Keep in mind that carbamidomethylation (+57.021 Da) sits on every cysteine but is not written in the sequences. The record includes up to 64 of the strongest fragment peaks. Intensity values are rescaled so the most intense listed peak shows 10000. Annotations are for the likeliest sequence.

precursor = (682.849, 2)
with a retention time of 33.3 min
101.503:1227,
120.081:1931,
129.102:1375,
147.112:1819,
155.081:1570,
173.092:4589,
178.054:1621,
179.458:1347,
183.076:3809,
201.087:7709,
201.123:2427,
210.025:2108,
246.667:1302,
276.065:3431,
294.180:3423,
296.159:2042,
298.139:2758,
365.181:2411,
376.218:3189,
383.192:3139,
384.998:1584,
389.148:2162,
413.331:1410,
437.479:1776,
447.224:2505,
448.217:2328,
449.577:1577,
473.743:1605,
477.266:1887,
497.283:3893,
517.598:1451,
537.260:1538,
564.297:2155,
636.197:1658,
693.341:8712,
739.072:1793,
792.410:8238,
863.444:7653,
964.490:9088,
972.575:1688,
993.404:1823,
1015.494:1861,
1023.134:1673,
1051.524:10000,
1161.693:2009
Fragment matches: 147.112: y1 +K | 376.218: y4 +GTA | 477.266: y5 +T | 564.297: y6 +S | 693.341: y7 +E | 792.410: y8 +V | 863.444: y9 +A | 964.490: y10 +T | 1051.524: y11 +S | 201.087: b2 +EA | 129.102: y1-H2O | 201.123: y2-NH3 | 473.743: y10-H2O^2+ | 183.076: b2-H2O | 296.159: b3-H2O | 383.192: b4-H2O | 173.092: a2
ID: EALSTAVESTGTAK
Match confidence: 99%
Mods: none
Molecular formula: C56H97N15O24
Theoretical neutral mass: 1363.6831 Da
Explained intensity: 59%
Bonds covered: 10 of 13
Observed mass: 1363.683 Da
Order taken from the database: E1-A2, G11-A13

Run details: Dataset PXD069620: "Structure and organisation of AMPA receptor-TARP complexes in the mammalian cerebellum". The origin of the sample is Sus scrofa domesticus. Sample details: material: cerebellar synaptosome AMPA receptor complexes; treatment: GluA4 nanobody (Nb74) pull-down. The enzyme used for digestion was trypsin. Mass spectrometer: Q Exactive Plus. Fragmentation method: HCD.